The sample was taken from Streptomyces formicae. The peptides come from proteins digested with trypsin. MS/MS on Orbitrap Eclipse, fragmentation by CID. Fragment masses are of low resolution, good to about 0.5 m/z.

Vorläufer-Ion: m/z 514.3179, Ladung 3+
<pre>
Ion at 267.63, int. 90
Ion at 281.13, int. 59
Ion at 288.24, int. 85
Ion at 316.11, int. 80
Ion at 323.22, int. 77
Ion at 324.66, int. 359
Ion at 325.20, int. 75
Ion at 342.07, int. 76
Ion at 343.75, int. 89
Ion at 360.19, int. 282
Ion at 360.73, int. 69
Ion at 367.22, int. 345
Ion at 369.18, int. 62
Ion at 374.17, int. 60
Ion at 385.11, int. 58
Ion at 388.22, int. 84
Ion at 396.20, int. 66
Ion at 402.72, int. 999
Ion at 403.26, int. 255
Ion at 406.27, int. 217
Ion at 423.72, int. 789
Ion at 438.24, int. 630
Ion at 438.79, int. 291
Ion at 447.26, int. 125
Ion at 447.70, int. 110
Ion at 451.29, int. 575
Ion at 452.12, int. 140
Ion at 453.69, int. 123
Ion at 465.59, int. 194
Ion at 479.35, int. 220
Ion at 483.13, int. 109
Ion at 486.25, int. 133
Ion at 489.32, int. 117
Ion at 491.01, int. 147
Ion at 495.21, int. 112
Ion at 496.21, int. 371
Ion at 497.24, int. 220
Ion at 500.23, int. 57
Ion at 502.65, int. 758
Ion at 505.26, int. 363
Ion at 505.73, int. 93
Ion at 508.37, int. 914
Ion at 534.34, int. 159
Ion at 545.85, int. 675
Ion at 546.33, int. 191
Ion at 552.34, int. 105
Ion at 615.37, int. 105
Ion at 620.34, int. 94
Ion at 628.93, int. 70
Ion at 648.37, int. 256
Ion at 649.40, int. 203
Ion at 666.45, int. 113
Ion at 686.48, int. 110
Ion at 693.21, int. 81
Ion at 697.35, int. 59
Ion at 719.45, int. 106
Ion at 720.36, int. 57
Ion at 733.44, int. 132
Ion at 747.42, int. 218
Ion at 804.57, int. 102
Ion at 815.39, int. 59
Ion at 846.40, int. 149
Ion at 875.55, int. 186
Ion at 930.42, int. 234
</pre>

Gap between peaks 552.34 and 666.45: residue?
The residue matching the gap of 114.11 is asparagine (N), residue mass 114.04.

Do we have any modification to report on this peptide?
Modified: yes (a TMTpro tag on the N-terminus and a TMTpro tag on K9).

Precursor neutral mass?
The calculation (m/z − 1.00728) × 3 returns 1539.932 Da.

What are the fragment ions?
y1 at 451.29 | y2 at 552.34 | y3 at 666.45 | y4^2+ at 369.18 | b3 at 620.34 | b4 at 733.44 | b4^2+ at 367.22 | b5 at 804.57 | b5^2+ at 402.72 | b6 at 875.55 | b6^2+ at 438.24 | b7^2+ at 495.21 | b8^2+ at 545.85 | y2-H2O at 534.34 | y3-H2O at 648.37 | b2-H2O at 489.32 | a2 at 479.35 | parent-H2O^3+ at 508.37 | y1 isotope at 452.12

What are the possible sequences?
[+304.2071]-AMILAANTK[+304.2071], probability 99%

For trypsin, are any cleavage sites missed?
The peptide contains none.

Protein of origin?
Putative integral membrane protein (KY5_2710, A0A291Q851), residues 451 to 459.

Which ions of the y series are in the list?
y1, y2, y3 and y4.